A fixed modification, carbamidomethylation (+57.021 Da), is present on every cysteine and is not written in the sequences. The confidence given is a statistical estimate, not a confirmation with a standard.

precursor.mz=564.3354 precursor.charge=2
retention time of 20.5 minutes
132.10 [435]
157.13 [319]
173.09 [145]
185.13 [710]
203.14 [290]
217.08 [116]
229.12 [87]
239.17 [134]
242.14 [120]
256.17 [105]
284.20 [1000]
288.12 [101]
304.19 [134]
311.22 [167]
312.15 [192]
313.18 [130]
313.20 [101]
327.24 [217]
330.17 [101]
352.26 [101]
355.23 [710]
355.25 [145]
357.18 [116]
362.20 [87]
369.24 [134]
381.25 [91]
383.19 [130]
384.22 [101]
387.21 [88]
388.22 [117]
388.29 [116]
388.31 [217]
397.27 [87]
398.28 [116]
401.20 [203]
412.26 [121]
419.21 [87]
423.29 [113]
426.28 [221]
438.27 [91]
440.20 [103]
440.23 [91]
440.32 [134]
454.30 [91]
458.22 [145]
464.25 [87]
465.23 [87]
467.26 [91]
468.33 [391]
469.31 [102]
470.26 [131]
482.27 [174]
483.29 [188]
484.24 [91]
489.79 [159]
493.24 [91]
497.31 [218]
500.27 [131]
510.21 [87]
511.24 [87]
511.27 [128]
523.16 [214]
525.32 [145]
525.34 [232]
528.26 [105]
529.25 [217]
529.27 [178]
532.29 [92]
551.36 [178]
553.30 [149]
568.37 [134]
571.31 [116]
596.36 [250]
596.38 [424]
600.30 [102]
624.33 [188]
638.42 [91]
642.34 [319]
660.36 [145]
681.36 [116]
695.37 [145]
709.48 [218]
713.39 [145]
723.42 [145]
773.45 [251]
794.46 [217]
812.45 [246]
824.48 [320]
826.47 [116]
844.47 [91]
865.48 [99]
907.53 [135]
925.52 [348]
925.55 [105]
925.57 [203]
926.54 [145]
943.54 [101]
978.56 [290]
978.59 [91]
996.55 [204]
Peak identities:
ion	m/z
b3	284.20
b2	185.13
b4	355.23
y1	132.10
b7	596.38
b5	468.33
b10	925.52
b9	824.48
a2	157.13
y7-H2O	642.34
y2	203.14
b11-H2O	978.56
y8	773.45
b6	525.34
a4	327.24
y4-H2O	401.20
int(TA)	173.09
y7	660.36
b10-H2O	907.53
a5	440.32
y3	304.19
int(DT)	217.08
y9-H2O	826.47
int(DTA)	288.12
y10	943.54
y9	844.47
int(LD)	229.12
y4	419.21
Candidate: ALVALGALDTAL
Confidence in the match: 99%
Modifications: none
Precursor error: -3.1 ppm
Explained intensity: 45%
Bonds covered: 10 of 11
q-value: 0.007
Measured neutral mass: 1126.656 Da

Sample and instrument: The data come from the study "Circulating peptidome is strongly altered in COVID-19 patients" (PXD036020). organism=Homo sapiens. Untargeted peptidomics of human citrate plasma to examine how circulating peptides change with SARS-CoV-2 infection and COVID-19 severity. Plasma from severe and mildly symptomatic hospitalised COVID-19 patients was compared with SARS-CoV-2 negative controls. Sample details: material: citrate plasma; extract: peptides (anion exchange enrichment, C18 SPE); clinical group: SARS-CoV-2 negative control. Protease treatment was omitted before the peptides were measured. Mass spectrometer used: Q Exactive Plus.